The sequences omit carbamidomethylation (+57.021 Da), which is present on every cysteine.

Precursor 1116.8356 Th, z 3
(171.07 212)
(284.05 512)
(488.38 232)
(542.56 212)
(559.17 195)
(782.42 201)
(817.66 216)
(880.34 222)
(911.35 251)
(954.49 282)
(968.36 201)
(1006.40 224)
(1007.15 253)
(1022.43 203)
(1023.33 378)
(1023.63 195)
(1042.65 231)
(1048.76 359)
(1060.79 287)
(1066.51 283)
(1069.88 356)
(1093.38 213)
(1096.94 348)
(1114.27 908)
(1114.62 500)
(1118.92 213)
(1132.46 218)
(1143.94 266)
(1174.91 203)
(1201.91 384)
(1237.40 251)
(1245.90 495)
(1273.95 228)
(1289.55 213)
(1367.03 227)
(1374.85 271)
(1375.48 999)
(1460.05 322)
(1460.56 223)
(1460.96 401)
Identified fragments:
782.42,y6+
954.49,y15++
1069.88,y17++
1201.91,y19++
1374.85,y23++
1460.05,y25++
171.07,b2+
284.05,b3+
488.38,b5+
1048.76,b11+
Rank 1: VAIFGLGDSSTYTENYCDAMEELHSYFTK
Match confidence: high, 90%
Formula: C148H214N34O51S2
Theoretical neutral mass: 3347.4639 Da
Precursor error: +6.3 ppm
Precursor neutral mass: 3347.485 Da
Order not fixed by the main ion series: V1-A2, G7-S10, T13-E14, N15-L23, H24-K29

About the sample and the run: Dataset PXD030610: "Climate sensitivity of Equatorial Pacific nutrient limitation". Conditions of this sample: organism: marine plankton community; material: filtered near-surface seawater particles. The protease here was trypsin. Acquired on Orbitrap Fusion with HCD. Fragments were measured at unit resolution, so match them within 0.5 m/z.